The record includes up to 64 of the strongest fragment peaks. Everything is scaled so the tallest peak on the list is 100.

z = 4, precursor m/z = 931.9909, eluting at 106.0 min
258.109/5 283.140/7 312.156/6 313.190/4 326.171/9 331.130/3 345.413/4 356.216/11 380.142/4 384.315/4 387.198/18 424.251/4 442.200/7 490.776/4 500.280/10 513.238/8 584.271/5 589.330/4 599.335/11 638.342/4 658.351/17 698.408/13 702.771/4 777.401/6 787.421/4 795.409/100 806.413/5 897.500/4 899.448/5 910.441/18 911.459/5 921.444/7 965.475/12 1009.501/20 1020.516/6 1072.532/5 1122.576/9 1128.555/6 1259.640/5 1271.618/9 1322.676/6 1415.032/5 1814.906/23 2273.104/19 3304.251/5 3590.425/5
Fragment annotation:
m/z 258.11: internal EQ
m/z 326.17: internal LPD
m/z 356.22: internal LEL
m/z 387.20: y3
m/z 490.78: b9-H2O^2+
m/z 500.28: y4
m/z 599.34: b5
m/z 658.35: y6
m/z 698.41: b6
m/z 777.40: y7-H2O
m/z 795.41: y7
m/z 897.50: b8
m/z 899.45: y16-NH3^2+
m/z 910.44: y8
m/z 965.48: y17^2+
m/z 1009.50: y9
m/z 1072.53: y19^2+
m/z 1122.58: y10
m/z 1128.56: y20-NH3^2+
m/z 1259.64: y11
m/z 1814.91: y16
m/z 2273.10: y20
Sequences that fit:
* DKLELVAQTLLEVETLDAEQINHLVDHGTLPDR	very likely
Modifications: none; Molecular formula: C162H266N44O56; Theoretical neutral mass: 3723.9319 Da; Matched intensity: 73%; Cleavages seen: 15 of 32; Source protein: ATP-dependent zinc metalloprotease FtsH (ftsH, A0A0B6AK30); Residues: 580-612; Neutral mass: 3723.934 Da; Residues the ladder does not order: D1-L5, A7-Q8, T9-V13, T15-L16, A18-N22, G28-T29, P31-R33

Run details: Organism of origin: Priestia megaterium NBRC 15308 = ATCC 14581. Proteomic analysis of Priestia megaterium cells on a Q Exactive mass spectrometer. Recorded for this sample: strain: NBRC 15308 (ATCC 14581). The digest was prepared with trypsin. Data acquired on Q Exactive.